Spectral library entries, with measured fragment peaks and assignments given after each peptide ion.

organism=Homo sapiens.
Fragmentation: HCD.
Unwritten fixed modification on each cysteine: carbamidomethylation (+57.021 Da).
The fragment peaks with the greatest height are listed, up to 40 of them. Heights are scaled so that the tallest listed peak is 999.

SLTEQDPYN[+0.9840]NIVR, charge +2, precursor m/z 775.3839
101.072; 71 <Imm-Q> | 173.129; 449 <a2>
175.120; 179 <y1> | 201.124; 283 <b2>
203.103; 101 <internal TE-CO> | 213.088; 112 <internal DP>
231.099; 227 <internal TE> | 240.099; 62
244.094; 145 <internal QD> | 274.189; 80 <y2>
284.162; 180 <b3-H2O> | 288.204; 35
302.172; 138 <b3> | 355.126; 71 <internal EQD-H2O>
359.158; 98 <internal TEQ> | 373.138; 37 <internal EQD>
385.211; 38 | 387.273; 65 <y3>
395.195; 34 | 413.204; 111 <b4-H2O>
431.217; 41 <b4> | 438.735; 78 <y7^2>
456.175; 32 | 474.186; 126 <internal TEQD>
501.316; 413 <y4> | 541.264; 35 <b5-H2O>
551.272; 49 <y9-H2O^2> | 560.275; 35 <y9^2>
616.344; 235 <y5> | 656.296; 39 <b6-H2O>
674.303; 36 <b6> | 779.409; 75 <y6>
858.445; 36 | 859.449; 46
876.460; 999 <y7> | 991.490; 200 <y8>
1102.525; 71 <y9-NH3> | 1119.544; 118 <y9>
1248.582; 52 <y10> | 1349.627; 37 <y11>
Confidence: probable
Next best: SLTEQDPYNN[+0.9840]IVR - unlikely

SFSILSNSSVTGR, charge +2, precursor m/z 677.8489
120.081; 19 <Imm-F> | 142.006; 13
173.128; 44 <internal SI-CO> | 175.118; 10 <y1>
199.180; 10 | 201.123; 39 <internal SI>
207.112; 160 <a2> | 232.139; 22 <y2>
235.107; 89 <b2> | 284.009; 13
304.128; 164 <b3-H2O> | 313.024; 37
322.139; 99 <b3> | 330.181; 13
333.187; 41 <y3> | 350.981; 999
389.217; 30 | 407.228; 18 <a4>
417.212; 82 <b4-H2O> | 432.253; 16 <y4>
435.222; 19 <b4> | 519.288; 34 <y5>
520.298; 12 | 606.320; 58 <y6>
703.334; 11 <y7-NH3> | 720.362; 90 <y7>
789.387; 15 <y8-H2O> | 790.371; 26 <y8-NH3>
807.393; 339 <y8> | 902.464; 18 <y9-H2O>
903.452; 25 <y9-NH3> | 920.477; 304 <y9>
1033.561; 45 <y10> | 1120.593; 95 <y11>
Confidence: confident

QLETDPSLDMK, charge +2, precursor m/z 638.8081
102.055; 199 <Imm-E> | 129.102; 226 <y1-H2O>
130.086; 129 <y1-NH3> | 143.118; 158
147.113; 264 <y1> | 157.134; 92
171.113; 377 | 187.143; 110
195.076; 93 | 196.145; 204
197.129; 452 | 199.180; 290
201.123; 93 <internal SL> | 214.155; 369 <a2>
224.139; 149 <b2-H2O> | 225.123; 203 <b2-NH3>
227.175; 237 | 242.149; 93 <b2>
270.181; 489 | 278.153; 331 <y2>
353.182; 94 <b3-H2O> | 393.181; 159 <y3>
401.221; 108 | 413.202; 194 <internal DPSL>
448.199; 198 | 513.303; 143
569.254; 282 <b5-H2O> | 598.834; 176
629.802; 282 <prec-H2O^2> | 690.348; 999 <y6>
752.375; 118 | 779.401; 93
797.415; 172 | 805.373; 158 <y7>
852.372; 106 | 895.392; 450
906.423; 237 <y8> | 953.422; 237
1035.466; 235 <y9> | 1052.496; 219
Confidence: confident